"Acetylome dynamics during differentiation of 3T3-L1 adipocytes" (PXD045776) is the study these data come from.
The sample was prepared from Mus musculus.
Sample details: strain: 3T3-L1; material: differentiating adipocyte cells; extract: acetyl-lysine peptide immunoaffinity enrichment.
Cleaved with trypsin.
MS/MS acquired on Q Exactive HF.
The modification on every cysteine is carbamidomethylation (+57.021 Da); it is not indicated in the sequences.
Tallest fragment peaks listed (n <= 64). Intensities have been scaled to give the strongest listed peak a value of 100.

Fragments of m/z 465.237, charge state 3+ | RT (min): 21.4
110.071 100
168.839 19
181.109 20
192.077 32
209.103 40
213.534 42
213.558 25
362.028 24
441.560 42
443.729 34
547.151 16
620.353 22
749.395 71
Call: AHGELHEQFK(+42.01)R
How sure: 90%
Modifications: acetylation on K10 | Chemical formula: C61H92N20O18 | Theoretical neutral mass: 1392.6898 Da | Protein match: Dedicator of cytokinesis protein 7 (Dock7, Q8R1A4) | Observed mass: 1392.689 Da
Peak annotations:
620.353 y(4)
749.395 y(5)
443.729 y(6)^2+
441.560 y(10)^3+
209.103 b(2)
181.109 a(2)
110.071 imm H